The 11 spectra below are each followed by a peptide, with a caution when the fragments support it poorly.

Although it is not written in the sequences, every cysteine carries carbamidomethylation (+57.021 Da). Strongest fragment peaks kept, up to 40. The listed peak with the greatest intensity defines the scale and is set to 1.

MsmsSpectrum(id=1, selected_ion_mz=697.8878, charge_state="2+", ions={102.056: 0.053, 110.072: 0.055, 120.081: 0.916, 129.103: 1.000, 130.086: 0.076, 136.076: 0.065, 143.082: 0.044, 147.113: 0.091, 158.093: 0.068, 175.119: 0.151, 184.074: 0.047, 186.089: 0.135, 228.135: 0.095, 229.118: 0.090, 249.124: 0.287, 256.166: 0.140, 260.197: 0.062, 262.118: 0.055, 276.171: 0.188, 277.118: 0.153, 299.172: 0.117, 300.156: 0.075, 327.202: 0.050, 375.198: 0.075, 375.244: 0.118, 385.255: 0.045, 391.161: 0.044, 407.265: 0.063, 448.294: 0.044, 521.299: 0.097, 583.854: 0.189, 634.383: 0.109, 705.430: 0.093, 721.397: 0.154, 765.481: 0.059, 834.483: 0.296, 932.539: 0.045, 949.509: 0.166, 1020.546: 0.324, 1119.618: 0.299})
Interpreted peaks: 175.12 y(1), 721.40 y(7), 834.48 y(8), 949.51 y(9), 1020.55 y(10), 1119.62 y(11), 276.17 b(2), 158.09 y(1)-NH3, 143.08 int AA, 229.12 int DL, 256.17 int LAA, 300.16 int ADL, 120.08 F immonium
Best match: FKVADLSLAAFGR (0.90)
Elemental formula: C65H103N17O17

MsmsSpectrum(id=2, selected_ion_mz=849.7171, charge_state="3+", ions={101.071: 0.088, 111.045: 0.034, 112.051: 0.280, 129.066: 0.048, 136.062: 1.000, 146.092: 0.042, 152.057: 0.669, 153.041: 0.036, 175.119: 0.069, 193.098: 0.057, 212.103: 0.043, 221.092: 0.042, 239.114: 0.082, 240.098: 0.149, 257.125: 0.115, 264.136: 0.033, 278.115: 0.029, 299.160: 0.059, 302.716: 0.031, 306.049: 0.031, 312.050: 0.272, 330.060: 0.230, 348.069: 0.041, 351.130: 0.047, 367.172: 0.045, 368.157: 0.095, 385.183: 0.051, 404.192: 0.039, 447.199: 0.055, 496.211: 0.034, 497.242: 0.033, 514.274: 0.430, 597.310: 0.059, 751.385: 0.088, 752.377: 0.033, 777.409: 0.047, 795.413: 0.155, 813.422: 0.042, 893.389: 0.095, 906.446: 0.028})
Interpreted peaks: 175.12 y(1), 514.27 y(5), 893.39 y(8), 447.20 y(8)²⁺, 221.09 b(2), 278.12 b(3), 497.24 y(5)-NH3, 597.31 y(6)-H3PO4, 299.16 y(6)-H3PO4²⁺, 795.41 y(8)-H3PO4, 193.10 a(2), 212.10 int GPG, 385.18 int QQQ, 101.07 Q immonium
Best match: GYGPGPTQQQQQQQQPTT[Phospho]PGGQR (0.90)
Elemental formula: C102H160N35O40P

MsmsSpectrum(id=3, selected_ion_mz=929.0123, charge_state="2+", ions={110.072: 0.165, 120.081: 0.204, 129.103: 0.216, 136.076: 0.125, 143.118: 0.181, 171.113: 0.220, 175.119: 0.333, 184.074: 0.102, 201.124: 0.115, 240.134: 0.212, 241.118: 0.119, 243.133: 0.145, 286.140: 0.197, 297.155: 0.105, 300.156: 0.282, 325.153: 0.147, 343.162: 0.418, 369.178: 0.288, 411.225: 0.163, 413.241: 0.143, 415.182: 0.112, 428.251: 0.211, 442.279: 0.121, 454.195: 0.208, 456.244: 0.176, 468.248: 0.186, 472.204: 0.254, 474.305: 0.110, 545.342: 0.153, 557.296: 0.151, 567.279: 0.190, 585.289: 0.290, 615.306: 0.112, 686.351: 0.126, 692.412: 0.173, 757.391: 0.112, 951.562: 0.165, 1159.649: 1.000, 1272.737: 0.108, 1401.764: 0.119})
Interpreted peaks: 474.31 y(4), 545.34 y(5), 692.41 y(6), 1159.65 y(11), 1272.74 y(12), 1401.76 y(13), 286.14 b(3), 343.16 b(4), 456.24 b(5), 585.29 b(6), 129.10 y(1)-H2O, 325.15 b(4)-H2O, 567.28 b(6)-H2O, 428.25 a(5), 557.30 a(6), 143.12 int LG-CO, 171.11 int LG, 240.13 int PAA, 243.13 int IE, 300.16 int GIE, 369.18 int PAAE, 411.23 int EIPA, 413.24 int LGIE, 468.25 int PAAEV, 120.08 F immonium
Best match: GDLGIEIPAAEVFAAQKK (0.90)
Elemental formula: C84H137N21O26

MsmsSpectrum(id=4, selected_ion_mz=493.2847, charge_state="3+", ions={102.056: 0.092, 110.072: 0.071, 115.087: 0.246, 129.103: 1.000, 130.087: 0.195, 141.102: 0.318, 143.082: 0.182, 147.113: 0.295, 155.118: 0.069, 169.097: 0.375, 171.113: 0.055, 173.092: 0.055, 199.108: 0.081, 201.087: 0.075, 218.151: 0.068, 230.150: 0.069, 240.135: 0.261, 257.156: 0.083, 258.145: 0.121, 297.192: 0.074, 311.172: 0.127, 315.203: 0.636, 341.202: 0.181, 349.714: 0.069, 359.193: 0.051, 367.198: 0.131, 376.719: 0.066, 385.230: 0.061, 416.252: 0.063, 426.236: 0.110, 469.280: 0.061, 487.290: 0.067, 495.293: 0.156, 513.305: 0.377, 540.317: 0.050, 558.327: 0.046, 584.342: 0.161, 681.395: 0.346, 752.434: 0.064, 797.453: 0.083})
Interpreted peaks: 147.11 y(1), 218.15 y(2), 315.20 y(3), 416.25 y(4), 513.31 y(5), 257.16 y(5)²⁺, 681.40 y(7), 341.20 y(7)²⁺, 752.43 y(8), 376.72 y(8)²⁺, 258.15 b(2), 359.19 b(3), 487.29 b(4), 584.34 b(5), 797.45 b(8), 129.10 y(1)-H2O, 130.09 y(1)-NH3, 297.19 y(3)-H2O, 495.29 y(5)-H2O, 240.14 b(2)-H2O, 469.28 b(4)-H2O, 230.15 a(2), 115.09 int AA-CO, 141.10 int PA-CO, 143.08 int AA, 169.10 int PA, 171.11 int PT-CO, 199.11 int PT, 311.17 int PAAA, 367.20 int PAPT, 102.06 E immonium
Best match: KETKPAAAPAPTPAK (0.99)
Elemental formula: C66H112N18O20

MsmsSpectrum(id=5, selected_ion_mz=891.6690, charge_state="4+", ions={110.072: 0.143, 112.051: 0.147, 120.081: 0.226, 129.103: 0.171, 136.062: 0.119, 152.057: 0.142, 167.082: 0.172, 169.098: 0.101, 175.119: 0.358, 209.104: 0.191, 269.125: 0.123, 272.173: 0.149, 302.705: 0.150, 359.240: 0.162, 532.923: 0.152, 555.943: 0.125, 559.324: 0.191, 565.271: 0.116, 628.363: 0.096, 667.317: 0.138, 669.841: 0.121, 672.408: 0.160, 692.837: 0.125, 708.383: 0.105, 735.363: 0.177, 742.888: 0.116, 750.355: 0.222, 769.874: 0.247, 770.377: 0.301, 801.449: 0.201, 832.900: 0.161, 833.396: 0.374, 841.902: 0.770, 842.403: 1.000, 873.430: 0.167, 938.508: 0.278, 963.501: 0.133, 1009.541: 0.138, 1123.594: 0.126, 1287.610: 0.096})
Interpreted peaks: 175.12 y(1), 873.43 y(7), 1287.61 y(11), 692.84 y(12)²⁺, 667.32 b(12)²⁺, 770.38 b(7)-H2O, 750.36 b(14)-H3PO4²⁺
Best match: RAKEDSTTEDSIPS[Phospho]PPPPPPPPTDTPLTEEER (0.50); something else (0.50)

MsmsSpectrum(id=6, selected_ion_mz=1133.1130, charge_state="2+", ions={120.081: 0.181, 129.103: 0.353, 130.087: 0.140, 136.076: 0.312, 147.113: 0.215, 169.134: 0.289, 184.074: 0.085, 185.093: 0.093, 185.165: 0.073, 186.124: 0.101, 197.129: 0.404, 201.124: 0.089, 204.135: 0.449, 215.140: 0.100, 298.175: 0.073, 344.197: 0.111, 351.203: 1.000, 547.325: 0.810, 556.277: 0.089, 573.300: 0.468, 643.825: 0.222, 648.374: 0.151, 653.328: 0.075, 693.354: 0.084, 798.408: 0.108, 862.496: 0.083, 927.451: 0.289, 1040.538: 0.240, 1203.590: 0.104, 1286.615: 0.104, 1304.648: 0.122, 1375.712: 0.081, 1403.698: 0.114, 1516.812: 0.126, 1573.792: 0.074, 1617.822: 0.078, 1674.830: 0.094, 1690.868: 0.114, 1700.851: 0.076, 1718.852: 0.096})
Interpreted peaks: 147.11 y(1), 204.14 y(2), 351.20 y(3), 547.33 y(5), 648.37 y(6), 862.50 y(8), 798.41 b(7), 927.45 b(8), 1040.54 b(9), 1203.59 b(10), 1304.65 b(11), 1403.70 b(12), 1516.81 b(13), 1617.82 b(14), 129.10 y(1)-H2O, 130.09 y(1)-NH3, 186.12 y(2)-H2O, 1286.62 b(11)-H2O, 643.83 b(11)-H2O²⁺, 693.35 b(12)-H2O²⁺, 169.13 int PV-CO, 197.13 int PV, 201.12 int TV, 215.14 int LT, 298.18 int TPV, 344.20 int PVF, 120.08 F immonium, 136.08 Y immonium
Best match: IRDVNAEEIYTVLTTPVFGK (0.99)
Elemental formula: C103H165N25O32

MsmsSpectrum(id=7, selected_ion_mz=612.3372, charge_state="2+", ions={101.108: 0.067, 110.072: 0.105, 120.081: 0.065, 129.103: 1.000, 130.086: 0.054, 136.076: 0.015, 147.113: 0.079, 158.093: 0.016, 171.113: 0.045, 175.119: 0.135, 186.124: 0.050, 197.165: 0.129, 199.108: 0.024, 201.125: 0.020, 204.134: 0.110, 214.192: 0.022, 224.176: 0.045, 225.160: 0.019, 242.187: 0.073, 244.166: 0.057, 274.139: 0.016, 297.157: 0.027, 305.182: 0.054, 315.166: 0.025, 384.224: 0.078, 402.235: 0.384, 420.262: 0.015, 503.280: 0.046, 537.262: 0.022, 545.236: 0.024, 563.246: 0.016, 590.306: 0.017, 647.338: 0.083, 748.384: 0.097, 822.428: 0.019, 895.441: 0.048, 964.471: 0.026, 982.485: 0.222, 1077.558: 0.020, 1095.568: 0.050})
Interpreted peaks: 147.11 y(1), 204.13 y(2), 305.18 y(3), 402.24 y(4), 503.28 y(5), 647.34 y(7), 748.38 y(8), 982.49 y(10), 1095.57 y(11), 242.19 b(2), 822.43 b(8), 1077.56 b(11), 129.10 y(1)-H2O, 130.09 y(1)-NH3, 186.12 y(2)-H2O, 384.22 y(4)-H2O, 315.17 y(7)-H2O²⁺, 964.47 y(10)-H2O, 224.18 b(2)-H2O, 225.16 b(2)-NH3, 101.11 a(1), 214.19 a(2), 171.11 int TP-CO, 199.11 int TP, 201.13 int IS, 120.08 F immonium
Best match: KISFTGSTPTGK (0.99)
Elemental formula: C54H90N14O18

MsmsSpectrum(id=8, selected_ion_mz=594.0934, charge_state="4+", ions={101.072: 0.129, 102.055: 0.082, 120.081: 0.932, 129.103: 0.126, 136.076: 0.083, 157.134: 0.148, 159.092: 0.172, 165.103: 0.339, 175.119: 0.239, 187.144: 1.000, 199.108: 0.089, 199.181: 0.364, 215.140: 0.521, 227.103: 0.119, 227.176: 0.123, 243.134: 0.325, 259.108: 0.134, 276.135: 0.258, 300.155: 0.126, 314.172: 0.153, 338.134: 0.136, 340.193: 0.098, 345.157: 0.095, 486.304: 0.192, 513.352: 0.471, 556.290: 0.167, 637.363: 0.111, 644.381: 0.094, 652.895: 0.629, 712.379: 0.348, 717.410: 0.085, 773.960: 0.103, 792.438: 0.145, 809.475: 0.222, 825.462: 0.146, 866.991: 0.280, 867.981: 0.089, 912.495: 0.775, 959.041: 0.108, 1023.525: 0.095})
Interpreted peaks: 175.12 y(1), 513.35 y(4), 652.90 y(11)²⁺, 717.41 y(12)²⁺, 773.96 y(13)²⁺, 809.48 y(14)²⁺, 866.99 y(15)²⁺, 959.04 y(17)²⁺, 215.14 b(2), 644.38 y(11)-NH3²⁺, 187.14 a(2), 300.16 int AID, 314.17 int LEA, 102.06 E immonium
Best match: TLLEAIDAIEPPKRPTDKPLR (0.90)
Elemental formula: C106H181N29O32

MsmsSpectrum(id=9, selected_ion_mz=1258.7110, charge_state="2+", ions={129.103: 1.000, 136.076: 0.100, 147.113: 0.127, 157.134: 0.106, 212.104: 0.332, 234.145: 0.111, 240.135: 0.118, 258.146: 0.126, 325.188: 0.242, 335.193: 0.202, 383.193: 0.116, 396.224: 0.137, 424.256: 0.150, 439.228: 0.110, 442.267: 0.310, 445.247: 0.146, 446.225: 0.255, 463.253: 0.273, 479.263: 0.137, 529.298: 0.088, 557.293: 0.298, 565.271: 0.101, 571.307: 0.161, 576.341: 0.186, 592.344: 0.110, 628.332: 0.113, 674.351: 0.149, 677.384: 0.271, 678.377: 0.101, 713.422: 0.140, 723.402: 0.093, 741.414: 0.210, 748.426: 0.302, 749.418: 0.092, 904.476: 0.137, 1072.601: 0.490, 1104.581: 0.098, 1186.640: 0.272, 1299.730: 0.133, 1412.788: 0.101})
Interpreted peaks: 147.11 y(1), 234.15 y(2), 335.19 y(3), 463.25 y(4), 576.34 y(5), 677.38 y(6), 748.43 y(7), 1072.60 y(10), 1186.64 y(11), 1299.73 y(12), 442.27 b(4), 571.31 b(5), 628.33 b(6), 741.41 b(7), 904.48 b(8), 129.10 y(1)-H2O, 445.25 y(4)-H2O, 446.23 y(4)-NH3, 424.26 b(4)-H2O, 723.40 b(7)-H2O, 157.13 a(2), 713.42 a(7), 212.10 int NP, 240.14 int KE-H2O, 258.15 int KE, 325.19 int INP, 396.22 int PNIA, 439.23 int INPN, 136.08 Y immonium
Best match: ALKEEGIYTVLINPNIATIQTSK (0.90)
Elemental formula: C113H190N28O36

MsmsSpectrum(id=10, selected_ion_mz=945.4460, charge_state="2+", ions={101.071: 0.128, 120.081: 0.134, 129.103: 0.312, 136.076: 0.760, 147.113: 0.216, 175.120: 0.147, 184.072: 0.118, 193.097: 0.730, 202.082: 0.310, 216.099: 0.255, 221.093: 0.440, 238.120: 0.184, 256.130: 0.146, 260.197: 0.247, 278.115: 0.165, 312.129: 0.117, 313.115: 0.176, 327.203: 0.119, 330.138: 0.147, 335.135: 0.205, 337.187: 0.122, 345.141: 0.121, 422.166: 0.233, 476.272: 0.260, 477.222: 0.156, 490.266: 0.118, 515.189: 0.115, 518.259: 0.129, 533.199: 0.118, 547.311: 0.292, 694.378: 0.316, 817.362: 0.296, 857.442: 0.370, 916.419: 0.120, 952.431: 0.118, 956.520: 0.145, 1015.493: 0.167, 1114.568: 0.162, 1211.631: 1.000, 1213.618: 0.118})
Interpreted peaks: 147.11 y(1), 260.20 y(2), 476.27 y(4), 547.31 y(5), 694.38 y(6), 857.44 y(7), 1211.63 y(11), 221.09 b(2), 335.14 b(3), 422.17 b(4), 129.10 y(1)-H2O, 533.20 b(5)-NH3, 193.10 a(2), 184.07 int NS-H2O, 202.08 int NS, 216.10 int SQ, 238.12 int PGT-H2O, 256.13 int PGT, 278.12 int YN, 345.14 int SQE, 518.26 int PGTVY, 101.07 Q immonium, 120.08 F immonium, 136.08 Y immonium
Best match: GYNSQEPGTVYFASELK (0.99)
Elemental formula: C85H124N20O29

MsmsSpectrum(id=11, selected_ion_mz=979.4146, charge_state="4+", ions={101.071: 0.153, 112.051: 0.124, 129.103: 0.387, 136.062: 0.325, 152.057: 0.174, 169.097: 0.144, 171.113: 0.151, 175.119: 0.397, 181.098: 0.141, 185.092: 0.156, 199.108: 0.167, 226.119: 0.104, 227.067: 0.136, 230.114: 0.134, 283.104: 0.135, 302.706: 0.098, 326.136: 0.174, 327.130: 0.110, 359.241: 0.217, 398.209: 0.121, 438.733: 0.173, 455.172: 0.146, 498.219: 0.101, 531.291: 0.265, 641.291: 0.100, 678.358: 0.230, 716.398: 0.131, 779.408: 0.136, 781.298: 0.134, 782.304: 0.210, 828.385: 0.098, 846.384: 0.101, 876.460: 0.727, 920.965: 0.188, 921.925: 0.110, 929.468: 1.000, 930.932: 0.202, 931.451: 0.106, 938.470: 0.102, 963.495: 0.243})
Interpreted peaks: 175.12 y(1), 359.24 y(3), 531.29 y(5), 678.36 y(6), 779.41 y(7), 876.46 y(8), 438.73 y(8)²⁺, 963.50 y(9), 230.11 b(2), 846.38 b(8)-H2O, 101.07 a(1), 641.29 int PTAQQD
Best match: QTTTTTTEPTAQQDQESNDNNDDDDDASPTFGDLAR (0.60); something else (0.40)

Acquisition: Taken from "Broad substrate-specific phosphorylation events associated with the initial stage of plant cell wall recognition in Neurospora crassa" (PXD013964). Material from Neurospora crassa was analysed. Digested with trypsin. Recorded on Q Exactive.